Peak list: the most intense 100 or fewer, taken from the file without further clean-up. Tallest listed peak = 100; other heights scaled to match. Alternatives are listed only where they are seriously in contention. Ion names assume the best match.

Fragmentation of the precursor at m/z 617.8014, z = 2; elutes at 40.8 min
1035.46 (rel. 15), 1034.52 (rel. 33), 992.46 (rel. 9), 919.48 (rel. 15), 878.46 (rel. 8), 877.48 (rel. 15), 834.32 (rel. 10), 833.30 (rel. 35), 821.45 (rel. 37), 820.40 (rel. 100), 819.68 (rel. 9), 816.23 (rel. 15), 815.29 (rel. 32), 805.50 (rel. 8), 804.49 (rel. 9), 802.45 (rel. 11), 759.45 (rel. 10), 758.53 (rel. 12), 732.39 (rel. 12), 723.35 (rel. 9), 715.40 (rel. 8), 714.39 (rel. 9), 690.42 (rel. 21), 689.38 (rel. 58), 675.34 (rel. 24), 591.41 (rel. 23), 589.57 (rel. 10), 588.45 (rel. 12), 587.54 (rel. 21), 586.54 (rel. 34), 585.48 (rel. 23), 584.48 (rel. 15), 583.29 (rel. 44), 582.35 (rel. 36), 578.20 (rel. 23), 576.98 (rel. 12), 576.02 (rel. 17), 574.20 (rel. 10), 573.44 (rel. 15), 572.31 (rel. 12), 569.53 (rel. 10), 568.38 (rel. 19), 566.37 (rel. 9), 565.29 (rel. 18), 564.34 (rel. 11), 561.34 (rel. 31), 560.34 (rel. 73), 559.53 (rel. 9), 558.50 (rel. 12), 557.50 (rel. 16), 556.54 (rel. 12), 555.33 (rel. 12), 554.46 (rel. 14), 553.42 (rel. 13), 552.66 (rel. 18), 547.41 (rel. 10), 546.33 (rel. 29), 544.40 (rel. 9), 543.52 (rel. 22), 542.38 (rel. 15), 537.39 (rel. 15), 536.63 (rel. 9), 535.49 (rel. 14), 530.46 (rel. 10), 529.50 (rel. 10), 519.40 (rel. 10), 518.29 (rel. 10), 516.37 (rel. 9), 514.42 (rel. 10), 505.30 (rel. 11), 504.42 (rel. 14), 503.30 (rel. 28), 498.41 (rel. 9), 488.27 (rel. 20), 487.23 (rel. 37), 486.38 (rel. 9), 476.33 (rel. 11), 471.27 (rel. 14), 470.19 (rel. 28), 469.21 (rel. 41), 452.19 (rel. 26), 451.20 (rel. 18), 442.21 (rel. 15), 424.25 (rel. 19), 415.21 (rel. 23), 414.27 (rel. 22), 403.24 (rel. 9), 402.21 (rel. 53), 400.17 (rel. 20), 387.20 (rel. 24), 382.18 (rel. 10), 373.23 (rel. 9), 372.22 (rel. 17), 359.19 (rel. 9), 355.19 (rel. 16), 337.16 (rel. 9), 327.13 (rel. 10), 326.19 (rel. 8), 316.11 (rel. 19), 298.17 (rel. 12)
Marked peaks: 298.17 = b3-H2O+; 316.11 = b3+; 387.20 = a4+; 402.21 = y4+; 403.24 = y4+ isotope; 415.21 = b4+; 503.30 = y5+; 518.29 = a5+; 546.33 = b5+; 547.41 = b5+ isotope; 560.34 = y6+; 561.34 = y6+ isotope; 675.34 = b6+; 689.38 = y7+; 690.42 = y7+ isotope; 714.39 = b7-H2O+; 732.39 = b7+; 802.45 = y8-H2O+; 820.40 = y8+; 821.45 = y8+ isotope; 833.30 = b8+; 834.32 = b8+ isotope; 919.48 = y9+; 1034.52 = y10+; 1035.46 = y10+ isotope
Peptide: VTDVMEGTPASK (very strong)
Chemical formula: C51H87N13O20S; Backbone bonds with an ion: 7 of 11; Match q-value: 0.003; Order not fixed by the main ion series: V1-T2, P9-K12

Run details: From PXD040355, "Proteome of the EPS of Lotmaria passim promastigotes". Sample details: organism: Lotmaria passim; material: extracellular polymeric substances with extracellular vesicles from promastigotes; time: late-log phase; extract: 100,000 x g ultracentrifugation pellet, in-gel trypsin digest. Digestion of the proteins employed trypsin. Instrument: LTQ Orbitrap Velos, CID. MS2 resolution: low (0.5 m/z tolerance).